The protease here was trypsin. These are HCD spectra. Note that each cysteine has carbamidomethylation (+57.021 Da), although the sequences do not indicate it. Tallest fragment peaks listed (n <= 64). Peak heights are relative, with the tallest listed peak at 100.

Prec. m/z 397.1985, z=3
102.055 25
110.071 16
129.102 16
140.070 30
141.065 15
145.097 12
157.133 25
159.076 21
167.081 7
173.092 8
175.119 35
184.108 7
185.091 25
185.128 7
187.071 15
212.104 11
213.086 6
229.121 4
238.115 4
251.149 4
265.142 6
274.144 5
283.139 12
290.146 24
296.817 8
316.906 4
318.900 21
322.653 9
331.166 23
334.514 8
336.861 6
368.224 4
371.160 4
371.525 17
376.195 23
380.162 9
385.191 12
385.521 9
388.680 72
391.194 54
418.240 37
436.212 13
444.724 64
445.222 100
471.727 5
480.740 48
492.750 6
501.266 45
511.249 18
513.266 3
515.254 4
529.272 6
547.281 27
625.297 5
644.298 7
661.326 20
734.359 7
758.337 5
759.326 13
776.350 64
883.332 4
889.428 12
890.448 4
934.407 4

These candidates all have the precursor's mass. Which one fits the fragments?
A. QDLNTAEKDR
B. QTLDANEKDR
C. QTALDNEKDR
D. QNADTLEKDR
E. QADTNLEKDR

C (QTALDNEKDR). Count of matched b and y ions: 5 for A, 9 for B, 12 for C, 5 for D and 5 for E.

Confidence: near certain
Annotated peaks:
* 175.12 = y(1)
* 290.15 = y(2)
* 418.24 = y(3)
* 547.28 = y(4)
* 274.14 = y(4)++
* 661.33 = y(5)
* 331.17 = y(5)++
* 776.35 = y(6)
* 388.68 = y(6)++
* 889.43 = y(7)
* 445.22 = y(7)++
* 480.74 = y(8)++
* 529.27 = y(4)-H2O
* 265.14 = y(4)-H2O++
* 644.30 = y(5)-NH3
* 322.65 = y(5)-NH3++
* 758.34 = y(6)-H2O
* 759.33 = y(6)-NH3
* 436.21 = y(7)-H2O++
* 212.10 = b(2)-H2O
* 213.09 = b(2)-NH3
* 283.14 = b(3)-H2O
* 511.25 = b(5)-H2O
* 625.30 = b(6)-H2O
* 391.19 = parent-H2O+++
* 145.10 = internal TA-CO
* 157.13 = internal AL-CO
* 173.09 = internal TA
* 185.13 = internal AL
* 102.06 = imm(E)